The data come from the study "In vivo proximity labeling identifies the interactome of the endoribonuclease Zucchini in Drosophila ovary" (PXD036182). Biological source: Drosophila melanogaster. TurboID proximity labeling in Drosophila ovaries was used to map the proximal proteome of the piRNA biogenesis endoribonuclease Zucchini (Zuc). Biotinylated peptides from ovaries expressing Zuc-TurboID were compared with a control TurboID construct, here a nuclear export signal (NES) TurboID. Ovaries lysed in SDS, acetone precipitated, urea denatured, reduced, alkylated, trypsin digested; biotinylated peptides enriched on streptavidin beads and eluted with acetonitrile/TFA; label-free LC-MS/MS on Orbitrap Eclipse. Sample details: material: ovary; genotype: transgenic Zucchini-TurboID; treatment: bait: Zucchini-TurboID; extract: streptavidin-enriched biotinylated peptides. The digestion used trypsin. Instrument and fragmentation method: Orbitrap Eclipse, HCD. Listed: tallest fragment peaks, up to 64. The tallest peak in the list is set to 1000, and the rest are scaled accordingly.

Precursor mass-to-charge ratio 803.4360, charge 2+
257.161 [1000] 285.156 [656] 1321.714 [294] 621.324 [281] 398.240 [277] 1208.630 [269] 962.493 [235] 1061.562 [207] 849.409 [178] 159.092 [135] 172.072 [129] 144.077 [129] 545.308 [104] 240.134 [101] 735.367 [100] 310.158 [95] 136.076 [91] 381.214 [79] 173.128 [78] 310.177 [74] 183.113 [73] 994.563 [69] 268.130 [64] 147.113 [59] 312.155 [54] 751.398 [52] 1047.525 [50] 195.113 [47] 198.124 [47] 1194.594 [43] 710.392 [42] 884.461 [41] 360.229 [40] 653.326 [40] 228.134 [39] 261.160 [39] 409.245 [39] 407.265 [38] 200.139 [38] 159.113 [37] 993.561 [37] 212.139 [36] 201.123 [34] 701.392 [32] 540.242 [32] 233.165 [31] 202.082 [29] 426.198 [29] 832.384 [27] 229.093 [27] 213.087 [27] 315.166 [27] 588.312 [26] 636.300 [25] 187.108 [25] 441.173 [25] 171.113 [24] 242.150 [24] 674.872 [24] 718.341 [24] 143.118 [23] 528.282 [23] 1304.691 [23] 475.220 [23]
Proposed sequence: (cam)-NILFVINNPDVYK
ID confidence: 80%
Fragment ions: y1 = 147.11, y2 = 310.18, y3 = 409.25, y5 = 621.32, y6 = 735.37, y7 = 849.41, y8 = 962.49, y9 = 1061.56, y10 = 1208.63, y11 = 1321.71, b1 = 172.07, b2 = 285.16, b3 = 398.24, b4 = 545.31, y6-NH3 = 718.34, y7-NH3 = 832.38, y11-NH3 = 1304.69, b2-NH3 = 268.13, b3-NH3 = 381.21, b4-NH3 = 528.28, a1 = 144.08, a2 = 257.16, int. IN-CO = 200.14, int. PD = 213.09, int. IN = 228.13, int. NN = 229.09, int. LF-CO = 233.17, int. LF = 261.16, int. PDV = 312.16, int. LFV = 360.23, int. NPDV = 426.20, int. NNPD = 441.17, int. PDVY = 475.22, immonium Y = 136.08